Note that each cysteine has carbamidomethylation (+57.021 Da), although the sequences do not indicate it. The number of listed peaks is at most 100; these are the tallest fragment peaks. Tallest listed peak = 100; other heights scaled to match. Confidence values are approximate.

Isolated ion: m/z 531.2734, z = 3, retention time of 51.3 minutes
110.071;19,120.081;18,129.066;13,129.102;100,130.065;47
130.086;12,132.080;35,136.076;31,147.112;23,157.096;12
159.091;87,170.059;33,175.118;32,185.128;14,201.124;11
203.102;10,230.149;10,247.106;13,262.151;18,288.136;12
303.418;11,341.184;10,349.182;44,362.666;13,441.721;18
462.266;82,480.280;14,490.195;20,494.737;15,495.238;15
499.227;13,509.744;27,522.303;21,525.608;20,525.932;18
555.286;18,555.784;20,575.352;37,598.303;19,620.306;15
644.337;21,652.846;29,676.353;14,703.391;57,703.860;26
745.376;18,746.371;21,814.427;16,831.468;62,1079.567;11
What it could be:
- WTEDTKQQILSSR, probability 0.99
Mods: none
Chemical formula: C68H110N20O24
Matched intensity: 36%
Protein: Nucleotide binding protein (BATR1942_01820, A0ABM5LU66)
Protein positions: 76-88
Observed mass: 1590.798 Da
Stretches of unproven order: W1-T2, E3-T5
Assignments: 159.091 (W immonium); 462.266 (y4+); 831.468 (y7+); 349.182 (y3+); 575.352 (y5+); 175.118 (y1+); 652.846 (y11++); 522.303 (y9-NH3++); 644.337 (y11-NH3++); 262.151 (y2+); 480.280 (y8++); 288.136 (b2+)

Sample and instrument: The sample comes from Bacillus atrophaeus ATCC 9372. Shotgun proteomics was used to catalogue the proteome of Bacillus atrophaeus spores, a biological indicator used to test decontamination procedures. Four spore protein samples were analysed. Recorded for this sample: strain: ATCC 9372; material: spores; extract: SDS-PAGE single band, trypsin digest. Digestion protease: trypsin. Acquisition was done on Q Exactive HF.